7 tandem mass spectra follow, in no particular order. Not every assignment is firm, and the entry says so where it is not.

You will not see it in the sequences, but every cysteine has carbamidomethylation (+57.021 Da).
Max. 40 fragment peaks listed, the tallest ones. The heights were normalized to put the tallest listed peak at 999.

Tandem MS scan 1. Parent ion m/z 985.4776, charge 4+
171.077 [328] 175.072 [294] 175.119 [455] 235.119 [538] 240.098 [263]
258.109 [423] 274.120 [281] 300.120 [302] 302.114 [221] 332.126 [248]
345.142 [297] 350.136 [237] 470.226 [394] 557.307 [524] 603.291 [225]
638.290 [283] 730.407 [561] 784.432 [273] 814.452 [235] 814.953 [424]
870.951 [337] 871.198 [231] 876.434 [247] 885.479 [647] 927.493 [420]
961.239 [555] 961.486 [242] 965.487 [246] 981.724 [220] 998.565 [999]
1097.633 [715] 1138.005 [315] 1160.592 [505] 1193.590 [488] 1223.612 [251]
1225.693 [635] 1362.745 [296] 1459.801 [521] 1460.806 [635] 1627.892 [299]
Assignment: no confident match

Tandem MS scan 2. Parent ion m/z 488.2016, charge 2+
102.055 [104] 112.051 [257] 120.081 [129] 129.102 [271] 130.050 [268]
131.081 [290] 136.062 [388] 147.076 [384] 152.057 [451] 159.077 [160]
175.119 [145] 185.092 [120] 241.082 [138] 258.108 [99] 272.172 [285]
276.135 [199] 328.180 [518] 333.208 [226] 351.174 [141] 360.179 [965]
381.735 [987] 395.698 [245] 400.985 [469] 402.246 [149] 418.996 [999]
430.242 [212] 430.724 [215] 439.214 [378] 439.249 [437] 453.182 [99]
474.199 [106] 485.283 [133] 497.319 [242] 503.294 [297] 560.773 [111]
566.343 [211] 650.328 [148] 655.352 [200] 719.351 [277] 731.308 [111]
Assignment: SAS(+79.97)M(+15.99)TNLR, probability 0.98
Marked peaks: 360.179 -> y6-98(2+); 439.214 -> prec-98(2+); 503.294 -> y4; 131.081 -> a2; 719.351 -> y6-98; 395.698 -> y7-98(2+); 159.077 -> b2; 402.246 -> y3; 650.328 -> y5; 175.119 -> y1; 485.283 -> y4-18

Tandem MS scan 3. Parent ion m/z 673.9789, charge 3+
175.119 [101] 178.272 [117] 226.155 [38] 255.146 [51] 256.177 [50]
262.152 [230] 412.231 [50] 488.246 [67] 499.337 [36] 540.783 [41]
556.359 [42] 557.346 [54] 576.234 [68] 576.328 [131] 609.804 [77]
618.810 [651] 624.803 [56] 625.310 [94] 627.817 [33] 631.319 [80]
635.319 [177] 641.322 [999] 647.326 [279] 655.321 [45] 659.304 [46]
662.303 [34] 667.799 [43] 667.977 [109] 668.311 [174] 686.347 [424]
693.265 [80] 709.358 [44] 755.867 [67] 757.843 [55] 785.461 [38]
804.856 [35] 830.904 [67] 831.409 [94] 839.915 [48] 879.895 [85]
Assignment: no peptide assigned

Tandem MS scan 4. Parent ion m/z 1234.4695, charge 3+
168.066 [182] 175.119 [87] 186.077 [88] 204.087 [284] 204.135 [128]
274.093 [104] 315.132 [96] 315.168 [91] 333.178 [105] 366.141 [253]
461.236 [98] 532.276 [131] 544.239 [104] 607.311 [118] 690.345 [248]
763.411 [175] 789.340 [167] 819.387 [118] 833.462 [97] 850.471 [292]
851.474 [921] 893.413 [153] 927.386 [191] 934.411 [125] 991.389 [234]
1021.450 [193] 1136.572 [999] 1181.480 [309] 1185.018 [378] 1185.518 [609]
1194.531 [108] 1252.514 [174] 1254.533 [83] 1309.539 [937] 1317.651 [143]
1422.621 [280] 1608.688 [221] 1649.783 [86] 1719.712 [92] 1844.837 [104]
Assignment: no peptide assigned

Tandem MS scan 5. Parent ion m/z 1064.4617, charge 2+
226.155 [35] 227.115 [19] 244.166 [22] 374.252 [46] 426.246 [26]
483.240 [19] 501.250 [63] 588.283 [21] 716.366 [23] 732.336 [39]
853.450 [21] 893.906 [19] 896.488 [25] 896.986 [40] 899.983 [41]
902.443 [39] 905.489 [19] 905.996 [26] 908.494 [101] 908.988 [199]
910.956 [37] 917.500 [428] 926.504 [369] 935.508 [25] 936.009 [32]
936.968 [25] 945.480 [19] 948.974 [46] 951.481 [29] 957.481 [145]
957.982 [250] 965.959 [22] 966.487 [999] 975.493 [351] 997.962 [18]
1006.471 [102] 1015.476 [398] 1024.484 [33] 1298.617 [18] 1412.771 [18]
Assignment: unknown

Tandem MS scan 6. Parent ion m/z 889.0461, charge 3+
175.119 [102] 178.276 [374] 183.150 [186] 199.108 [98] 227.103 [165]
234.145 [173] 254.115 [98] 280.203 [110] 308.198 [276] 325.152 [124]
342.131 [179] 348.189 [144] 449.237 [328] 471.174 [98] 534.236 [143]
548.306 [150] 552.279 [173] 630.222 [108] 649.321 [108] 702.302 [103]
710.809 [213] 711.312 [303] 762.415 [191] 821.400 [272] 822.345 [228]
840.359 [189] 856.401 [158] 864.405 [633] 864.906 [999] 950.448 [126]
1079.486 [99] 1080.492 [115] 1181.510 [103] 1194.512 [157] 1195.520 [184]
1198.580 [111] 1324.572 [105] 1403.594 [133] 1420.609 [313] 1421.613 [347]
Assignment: unassigned

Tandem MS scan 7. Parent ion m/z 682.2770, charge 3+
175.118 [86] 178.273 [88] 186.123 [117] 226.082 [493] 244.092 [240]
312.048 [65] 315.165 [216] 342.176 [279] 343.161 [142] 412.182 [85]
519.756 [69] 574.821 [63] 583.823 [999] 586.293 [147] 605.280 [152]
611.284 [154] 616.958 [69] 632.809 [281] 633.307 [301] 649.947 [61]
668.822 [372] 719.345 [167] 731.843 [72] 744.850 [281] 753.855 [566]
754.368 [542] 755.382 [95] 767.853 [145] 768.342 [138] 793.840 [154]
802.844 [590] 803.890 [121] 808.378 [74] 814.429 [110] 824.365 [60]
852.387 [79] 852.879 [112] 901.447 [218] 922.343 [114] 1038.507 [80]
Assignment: (+42.01)-SNVS(+79.97)TAS(+79.97)GTHFAPPQADR, probability 0.85; alternatively (+42.01)-SNVS(+79.97)TASGT(+79.97)HFAPPQADR, probability 0.10
The peaks do not settle the modification site.
Marked peaks (top candidate): 802.844 -> y15-98(2+); 226.082 -> b2-18; 668.822 -> y13-98(2+); 633.307 -> y12-98(2+); 342.176 -> y6(2+); 244.092 -> b2; 901.447 -> y8; 315.165 -> a3; 719.345 -> y14-98(2+); 793.840 -> b15-98(2+); 586.293 -> y5; 343.161 -> b3; 852.879 -> y16-98(2+)+i; 175.118 -> y1; 412.182 -> b4-98; 1038.507 -> y9; 852.387 -> y16-98(2+); 519.756 -> y9(2+)

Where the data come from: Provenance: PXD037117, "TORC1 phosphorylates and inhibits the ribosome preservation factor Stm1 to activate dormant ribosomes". The study's record names Saccharomyces cerevisiae and Homo sapiens. The study asks how TORC1 controls dormant ribosomes held by the preservation factor Stm1 under rapamycin or nitrogen starvation, and whether TORC1 phosphorylates Stm1 on re-feeding; the mammalian ortholog SERBP1 is also studied. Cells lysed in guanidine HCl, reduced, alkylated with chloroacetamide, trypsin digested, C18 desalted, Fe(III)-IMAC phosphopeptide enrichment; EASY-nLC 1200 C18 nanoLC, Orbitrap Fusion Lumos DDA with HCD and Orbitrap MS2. Spectrometer: Orbitrap Fusion Lumos.